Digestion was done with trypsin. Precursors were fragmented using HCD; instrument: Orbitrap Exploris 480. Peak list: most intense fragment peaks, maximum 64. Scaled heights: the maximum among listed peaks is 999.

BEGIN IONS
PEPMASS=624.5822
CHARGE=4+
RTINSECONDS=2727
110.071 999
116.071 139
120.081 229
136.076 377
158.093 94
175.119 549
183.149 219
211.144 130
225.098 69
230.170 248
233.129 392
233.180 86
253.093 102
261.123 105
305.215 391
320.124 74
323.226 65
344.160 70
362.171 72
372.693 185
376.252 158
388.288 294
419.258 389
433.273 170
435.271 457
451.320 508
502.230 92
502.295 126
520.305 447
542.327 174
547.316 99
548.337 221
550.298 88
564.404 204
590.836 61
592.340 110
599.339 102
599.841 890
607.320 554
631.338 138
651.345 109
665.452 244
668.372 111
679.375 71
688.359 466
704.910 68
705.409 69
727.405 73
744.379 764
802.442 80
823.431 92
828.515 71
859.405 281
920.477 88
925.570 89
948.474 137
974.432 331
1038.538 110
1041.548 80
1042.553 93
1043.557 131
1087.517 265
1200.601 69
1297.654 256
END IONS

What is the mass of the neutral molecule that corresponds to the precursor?
It is 2494.300 Da, since (m/z − 1.00728) × 4 gives that value.

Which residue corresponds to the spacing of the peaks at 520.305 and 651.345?
Gap 131.040: methionine (M), residue mass 131.040.

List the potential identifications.
  (+304.21)-AGSMK(+304.21)DPLLDDHGDFIR - 99%

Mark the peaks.
immonium H at 110.071; b6^2 at 599.841; y6 at 744.379; y5 at 607.320; y1 at 175.119; y15^3 at 688.359; y3 at 435.271; b3 at 520.305; intact tag at 305.215; y8 at 974.432; y7 at 859.405; y9 at 1087.517; y11 at 1297.654; immonium F at 120.081; int K(+304.21)D at 548.337; int PL-CO at 183.149; y6^2 at 372.693; b5^2 at 542.327; b2 at 433.273; b1 at 376.252; int PL at 211.144; b3-H2O at 502.295; b4 at 651.345; int DH at 253.093; y1-NH3 at 158.093; y4 at 550.298; int GDF at 320.124; int MK(+304.21)D at 679.375; y10 at 1200.601; int DH-CO at 225.098; b8^2 iso1 at 705.409; b8^2 at 704.910; b6-H2O^2 at 590.836

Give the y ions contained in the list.
y1, y3, y4, y5, y6, y7, y8, y9, y10, y11 and y15.

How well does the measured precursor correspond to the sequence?
Calculation gives m/z 624.5857, hence an error of -5.5 ppm.

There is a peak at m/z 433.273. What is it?
m/z 433.273 = b2; the first 2 residues (AG), charge 1+.

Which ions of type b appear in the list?
b1, b2, b3, b4, b5, b6 and b8.